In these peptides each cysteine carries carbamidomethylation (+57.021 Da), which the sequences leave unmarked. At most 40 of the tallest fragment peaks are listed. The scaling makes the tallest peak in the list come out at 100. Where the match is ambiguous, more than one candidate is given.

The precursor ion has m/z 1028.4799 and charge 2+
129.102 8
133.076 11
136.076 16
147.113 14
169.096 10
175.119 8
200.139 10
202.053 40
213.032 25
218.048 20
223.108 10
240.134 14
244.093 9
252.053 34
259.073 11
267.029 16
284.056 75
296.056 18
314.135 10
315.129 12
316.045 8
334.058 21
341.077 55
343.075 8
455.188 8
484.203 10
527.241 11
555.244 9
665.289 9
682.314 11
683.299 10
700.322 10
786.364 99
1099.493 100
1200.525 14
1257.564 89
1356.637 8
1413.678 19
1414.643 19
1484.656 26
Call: VSAENAAGVGTPSEPSEYYK (90%)
Mods: none
Monoisotopic mass: 2054.9433 Da
Backbone bonds with an ion: 7 of 19
Protein match: Titin isoform X1 (ttn.2, A0AC58GHF7)
Location: 23674-23693
Protein's organism: Danio rerio
Observed mass: 2054.945 Da
Fragment ions:
y(1)-18	129.102
immonium Y	136.076
y(1)	147.113
b(2)-18	169.096
b(3)-18	240.134
internal EN	244.093
internal PSE	314.135
internal AEN	315.129
b(5)-17	484.203
b(6)-17	555.244
b(8)-18	682.314
b(8)-17	683.299
b(8)	700.322
y(6)	786.364
y(9)	1099.493
y(10)	1200.525
y(11)	1257.564
y(12)	1356.637
y(13)	1413.678

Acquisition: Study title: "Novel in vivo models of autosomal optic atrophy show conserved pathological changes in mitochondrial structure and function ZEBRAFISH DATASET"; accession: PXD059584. Sample source (organism): Danio rerio. The sample: material: larval heads. Protein cleavage by trypsin. Analysis was carried out on Q Exactive. The software merged each recognised isotope cluster into one peak at charge 1.